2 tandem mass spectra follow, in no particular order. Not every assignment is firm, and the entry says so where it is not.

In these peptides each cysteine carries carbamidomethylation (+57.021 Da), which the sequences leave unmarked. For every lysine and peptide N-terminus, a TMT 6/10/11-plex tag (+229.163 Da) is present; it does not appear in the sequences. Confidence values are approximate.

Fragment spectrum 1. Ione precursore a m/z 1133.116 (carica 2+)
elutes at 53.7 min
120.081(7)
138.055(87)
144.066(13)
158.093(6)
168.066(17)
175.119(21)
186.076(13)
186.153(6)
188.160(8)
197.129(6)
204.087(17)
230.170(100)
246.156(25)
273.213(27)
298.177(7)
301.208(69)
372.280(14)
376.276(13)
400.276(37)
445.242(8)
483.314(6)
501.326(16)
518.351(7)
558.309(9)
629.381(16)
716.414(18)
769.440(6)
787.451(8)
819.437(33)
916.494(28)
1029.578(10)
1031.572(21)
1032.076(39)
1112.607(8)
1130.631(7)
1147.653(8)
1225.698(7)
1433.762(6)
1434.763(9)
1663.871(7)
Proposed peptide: AVTQSAEITIPVTFEAR + O-linked sugar of composition HexNAc1 (+203.079 Da) (site open)
Conf.: strong, 90%
Competing matches: none
Peak assignments: imm F = 120.08, HexNAc fragment oxonium = 138.06, HexNAc fragment oxonium = 144.07, y1-NH3 = 158.09, HexNAc-2H2O oxonium = 168.07, y1 = 175.12, HexNAc-H2O oxonium = 186.08, internal-PV = 197.13, HexNAc oxonium = 204.09, whole tag = 230.17, y2 = 246.16, a1 = 273.21, internal-PVT = 298.18, b1 = 301.21, a2 = 372.28, b2 = 400.28, internal-PVTF = 445.24, b3-H2O = 483.31, b3 = 501.33, b4 = 629.38, b5 = 716.41, b6-H2O = 769.44, b6 = 787.45, y7 = 819.44, b7 = 916.49, b8 = 1029.58, Y0++ = 1031.57, Y0++ M+1 = 1032.08, b9-H2O = 1112.61, b9 = 1130.63, b10-H2O = 1225.70, y13 = 1433.76, y13 M+1 = 1434.76

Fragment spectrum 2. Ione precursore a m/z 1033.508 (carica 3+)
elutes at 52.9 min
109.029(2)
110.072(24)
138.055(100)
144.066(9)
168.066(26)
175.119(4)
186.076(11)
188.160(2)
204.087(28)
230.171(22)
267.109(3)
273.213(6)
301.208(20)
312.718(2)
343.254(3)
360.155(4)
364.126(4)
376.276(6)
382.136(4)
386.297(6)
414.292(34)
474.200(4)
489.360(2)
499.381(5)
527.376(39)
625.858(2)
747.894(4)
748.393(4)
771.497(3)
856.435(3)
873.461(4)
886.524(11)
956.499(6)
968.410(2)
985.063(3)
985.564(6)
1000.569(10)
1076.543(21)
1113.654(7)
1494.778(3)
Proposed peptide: no reliable match

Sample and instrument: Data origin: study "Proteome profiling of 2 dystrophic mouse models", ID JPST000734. Sample source (organism): Mus musculus. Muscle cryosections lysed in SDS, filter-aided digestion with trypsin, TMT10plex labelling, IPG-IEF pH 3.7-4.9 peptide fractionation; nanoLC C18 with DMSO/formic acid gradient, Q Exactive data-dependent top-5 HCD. Recorded for this sample: strain: C57BL/6 background; material: tibialis anterior muscle; health: mixed: healthy and Duchenne muscular dystrophy models; time: 16 weeks of age; multiplexed genotypes: wild type, mdx, mdx52 (3 mice each); fraction: IEF fraction 49. The digest was prepared with trypsin. The measurements used Q Exactive as the mass spectrometer and HCD for fragmentation.